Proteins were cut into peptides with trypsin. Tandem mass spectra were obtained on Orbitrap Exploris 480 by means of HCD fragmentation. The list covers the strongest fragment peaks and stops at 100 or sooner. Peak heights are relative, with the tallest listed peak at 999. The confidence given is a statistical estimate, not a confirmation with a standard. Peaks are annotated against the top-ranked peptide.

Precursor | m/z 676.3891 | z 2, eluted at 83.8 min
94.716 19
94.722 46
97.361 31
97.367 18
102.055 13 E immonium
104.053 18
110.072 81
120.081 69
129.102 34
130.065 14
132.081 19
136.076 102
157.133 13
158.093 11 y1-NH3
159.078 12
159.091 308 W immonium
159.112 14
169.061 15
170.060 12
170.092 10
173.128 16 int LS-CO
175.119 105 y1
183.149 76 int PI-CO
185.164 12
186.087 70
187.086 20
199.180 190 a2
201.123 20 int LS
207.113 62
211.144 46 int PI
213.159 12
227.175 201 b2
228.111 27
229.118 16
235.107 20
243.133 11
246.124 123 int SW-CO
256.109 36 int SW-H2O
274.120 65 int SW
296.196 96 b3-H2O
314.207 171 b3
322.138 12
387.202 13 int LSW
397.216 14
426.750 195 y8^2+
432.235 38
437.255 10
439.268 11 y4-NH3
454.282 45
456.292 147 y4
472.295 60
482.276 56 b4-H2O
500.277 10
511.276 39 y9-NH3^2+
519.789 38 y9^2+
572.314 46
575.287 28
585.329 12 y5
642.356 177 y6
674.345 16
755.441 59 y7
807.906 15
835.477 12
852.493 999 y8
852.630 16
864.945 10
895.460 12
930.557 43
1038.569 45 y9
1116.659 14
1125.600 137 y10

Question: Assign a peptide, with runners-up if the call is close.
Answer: LLSWPIGEPAIR
How sure: 0.99
Other contenders: n/a

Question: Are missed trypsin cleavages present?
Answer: No missed cleavages.

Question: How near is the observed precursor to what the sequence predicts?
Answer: The error is -1.7 ppm, given a calculated m/z of 676.3903.

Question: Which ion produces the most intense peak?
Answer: It is y8 at m/z 852.493: the last 8 residues (PIGEPAIR), charge 1+.

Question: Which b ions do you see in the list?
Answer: b2 and b3.